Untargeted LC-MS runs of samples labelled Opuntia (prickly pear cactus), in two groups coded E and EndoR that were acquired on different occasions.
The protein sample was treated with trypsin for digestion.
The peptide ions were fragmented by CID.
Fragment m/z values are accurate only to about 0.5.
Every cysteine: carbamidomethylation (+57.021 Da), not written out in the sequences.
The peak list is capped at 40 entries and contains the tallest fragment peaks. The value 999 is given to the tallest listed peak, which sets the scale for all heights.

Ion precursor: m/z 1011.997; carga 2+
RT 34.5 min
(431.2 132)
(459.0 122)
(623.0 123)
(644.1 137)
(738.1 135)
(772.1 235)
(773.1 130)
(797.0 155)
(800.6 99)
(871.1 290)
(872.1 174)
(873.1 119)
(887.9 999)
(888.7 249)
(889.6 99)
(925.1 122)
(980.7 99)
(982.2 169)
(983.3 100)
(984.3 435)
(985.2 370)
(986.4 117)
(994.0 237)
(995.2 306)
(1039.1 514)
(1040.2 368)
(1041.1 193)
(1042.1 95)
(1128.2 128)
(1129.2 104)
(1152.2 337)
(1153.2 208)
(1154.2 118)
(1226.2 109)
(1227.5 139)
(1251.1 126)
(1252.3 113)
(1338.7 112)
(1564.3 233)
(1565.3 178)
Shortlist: {"(pyro)-QHPIGQQVLGGGASSSSQSSK": 0.99}
Mods: cyclisation to pyroglutamate on the N-terminus
Chemical formula: C83H135N27O32
Calculated mass: 2021.9766 Da
Matched intensity: 57%
Precursor neutral mass: 2021.979 Da
Order not shown by the fragments: Q1-H2, P3-I4, G5-Q6, G12-A13, S16-K21
Marked peaks: 623.0: y6 | 797.0: y8 | 925.1: y10 | 982.2: y11 | 1039.1: y12 | 1152.2: y13 | 887.9: y19^2 | 459.0: b4 | 644.1: b6 | 772.1: b7 | 871.1: b8 | 984.3: b9 | 1226.2: b13 | 773.1: b7 M+1 | 872.1: b8 M+1 | 983.3: y11 M+1 | 1040.2: y12 M+1 | 1153.2: y13 M+1